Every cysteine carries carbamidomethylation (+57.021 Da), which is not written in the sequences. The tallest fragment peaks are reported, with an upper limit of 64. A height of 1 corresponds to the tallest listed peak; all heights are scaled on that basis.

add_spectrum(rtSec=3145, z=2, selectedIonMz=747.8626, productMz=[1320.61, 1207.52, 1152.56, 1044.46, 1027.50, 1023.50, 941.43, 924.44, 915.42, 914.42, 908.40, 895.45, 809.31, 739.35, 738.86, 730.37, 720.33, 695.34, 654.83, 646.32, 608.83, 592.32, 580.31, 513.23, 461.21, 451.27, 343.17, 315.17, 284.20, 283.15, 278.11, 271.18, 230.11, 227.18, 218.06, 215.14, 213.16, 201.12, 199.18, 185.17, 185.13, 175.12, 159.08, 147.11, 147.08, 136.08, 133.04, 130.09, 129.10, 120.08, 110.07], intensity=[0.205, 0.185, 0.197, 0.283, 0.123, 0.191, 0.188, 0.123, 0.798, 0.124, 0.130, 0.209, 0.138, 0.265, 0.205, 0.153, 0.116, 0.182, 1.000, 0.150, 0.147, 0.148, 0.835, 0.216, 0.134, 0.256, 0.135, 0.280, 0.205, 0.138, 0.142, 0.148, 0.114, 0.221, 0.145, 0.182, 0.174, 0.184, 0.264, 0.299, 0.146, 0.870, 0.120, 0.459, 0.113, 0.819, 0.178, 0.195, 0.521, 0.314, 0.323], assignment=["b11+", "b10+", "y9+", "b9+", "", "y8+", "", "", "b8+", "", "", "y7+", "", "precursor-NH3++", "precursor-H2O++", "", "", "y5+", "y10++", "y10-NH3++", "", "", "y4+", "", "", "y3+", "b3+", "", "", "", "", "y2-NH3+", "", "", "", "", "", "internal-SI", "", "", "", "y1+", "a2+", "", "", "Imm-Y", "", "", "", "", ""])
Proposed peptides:
  ADREQSIDEYLR	0.99
Mods: none; Precursor error: -0.3 ppm; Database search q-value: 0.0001; Protein's organism: Giardia intestinalis; Order taken from the database: A1-D2, S6-I7

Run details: The sample derives from Giardia lamblia ATCC 50803. Sample details: material: trophozoite cells; medium: TYI-S-33; strain: WB-C6; genotype: parental, metronidazole sensitive. Proteolytic enzyme: trypsin. Instrument and fragmentation method: Q Exactive Plus, HCD.